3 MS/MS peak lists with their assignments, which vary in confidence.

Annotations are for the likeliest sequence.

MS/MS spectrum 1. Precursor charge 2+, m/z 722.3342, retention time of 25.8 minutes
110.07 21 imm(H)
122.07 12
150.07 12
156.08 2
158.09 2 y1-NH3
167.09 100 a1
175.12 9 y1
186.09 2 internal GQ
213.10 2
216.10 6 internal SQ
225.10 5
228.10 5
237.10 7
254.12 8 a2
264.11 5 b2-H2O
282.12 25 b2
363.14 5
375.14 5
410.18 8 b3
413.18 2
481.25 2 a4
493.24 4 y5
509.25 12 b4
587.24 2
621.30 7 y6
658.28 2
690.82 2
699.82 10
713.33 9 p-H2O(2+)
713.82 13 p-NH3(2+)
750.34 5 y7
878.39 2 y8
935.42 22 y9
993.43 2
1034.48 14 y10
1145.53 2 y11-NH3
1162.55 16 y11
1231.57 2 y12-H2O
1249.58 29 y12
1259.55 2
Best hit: H(cam)SQVGQEQSSGSR
Match confidence: possible
Not ruled out: (cam)-HSQVGQEQSSGSR [possible]
Same sequence; the site is what is uncertain.

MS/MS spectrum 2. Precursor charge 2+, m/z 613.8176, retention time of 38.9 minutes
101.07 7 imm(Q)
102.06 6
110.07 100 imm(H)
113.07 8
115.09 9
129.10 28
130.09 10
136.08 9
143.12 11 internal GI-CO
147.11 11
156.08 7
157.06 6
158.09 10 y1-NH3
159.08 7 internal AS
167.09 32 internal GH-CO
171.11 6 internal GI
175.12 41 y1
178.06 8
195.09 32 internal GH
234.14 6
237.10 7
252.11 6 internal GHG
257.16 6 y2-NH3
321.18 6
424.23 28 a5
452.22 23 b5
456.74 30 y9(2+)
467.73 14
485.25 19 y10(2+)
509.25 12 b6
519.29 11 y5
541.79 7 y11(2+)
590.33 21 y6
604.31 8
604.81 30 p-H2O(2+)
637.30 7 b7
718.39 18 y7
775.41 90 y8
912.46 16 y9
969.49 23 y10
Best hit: SGIGHGQASSAVR
Match confidence: confident

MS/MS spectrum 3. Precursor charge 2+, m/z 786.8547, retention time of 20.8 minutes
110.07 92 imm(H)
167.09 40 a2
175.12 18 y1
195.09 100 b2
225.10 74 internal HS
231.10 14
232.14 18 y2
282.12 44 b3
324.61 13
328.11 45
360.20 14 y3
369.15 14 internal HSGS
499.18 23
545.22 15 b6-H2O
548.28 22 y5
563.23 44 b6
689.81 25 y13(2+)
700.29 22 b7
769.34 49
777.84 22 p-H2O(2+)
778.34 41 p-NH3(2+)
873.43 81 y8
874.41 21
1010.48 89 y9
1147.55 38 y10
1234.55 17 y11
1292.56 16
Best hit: GHSGSHHSHTTSQGR
Match confidence: confident

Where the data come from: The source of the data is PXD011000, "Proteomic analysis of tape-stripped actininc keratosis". The specimen is from Homo sapiens. Sample conditions: material: skin stratum corneum (tape strip); clinical group: normal skin. Protease for the digest: trypsin. Fragmentation was carried out by HCD, with Q Exactive as the instrument.